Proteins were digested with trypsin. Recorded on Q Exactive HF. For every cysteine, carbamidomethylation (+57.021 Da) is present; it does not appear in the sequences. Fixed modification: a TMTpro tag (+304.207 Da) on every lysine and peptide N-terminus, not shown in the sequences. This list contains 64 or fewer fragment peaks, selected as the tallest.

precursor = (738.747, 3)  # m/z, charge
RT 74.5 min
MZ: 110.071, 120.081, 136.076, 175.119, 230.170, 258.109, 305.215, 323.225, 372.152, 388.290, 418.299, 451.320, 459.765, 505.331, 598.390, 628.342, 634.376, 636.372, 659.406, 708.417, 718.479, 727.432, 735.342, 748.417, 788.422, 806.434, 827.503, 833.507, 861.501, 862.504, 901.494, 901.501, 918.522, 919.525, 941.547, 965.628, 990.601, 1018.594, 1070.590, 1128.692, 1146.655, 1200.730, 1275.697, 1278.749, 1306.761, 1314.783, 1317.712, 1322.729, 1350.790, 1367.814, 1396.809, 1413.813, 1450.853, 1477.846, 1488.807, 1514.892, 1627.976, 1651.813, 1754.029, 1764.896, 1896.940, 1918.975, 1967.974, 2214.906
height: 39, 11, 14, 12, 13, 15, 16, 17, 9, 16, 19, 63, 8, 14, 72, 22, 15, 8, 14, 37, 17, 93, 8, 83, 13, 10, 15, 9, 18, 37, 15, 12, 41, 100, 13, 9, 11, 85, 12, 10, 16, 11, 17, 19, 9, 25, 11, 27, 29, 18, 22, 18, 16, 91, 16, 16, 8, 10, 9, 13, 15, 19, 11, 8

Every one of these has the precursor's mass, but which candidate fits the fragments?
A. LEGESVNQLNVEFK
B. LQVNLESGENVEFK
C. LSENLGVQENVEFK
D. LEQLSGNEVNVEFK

C
Ion matches (b and y): 4 for A, 4 for B, 9 for C and 4 for D.

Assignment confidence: 99%
Assigned peaks:
120.081  imm. F
305.215  intact tag
372.152  int QEN
418.299  b1
451.320  y1
505.331  b2
598.390  y2
634.376  b3
727.432  y3
748.417  b4
833.507  a5
861.501  b5
901.494  b6-NH3
918.522  b6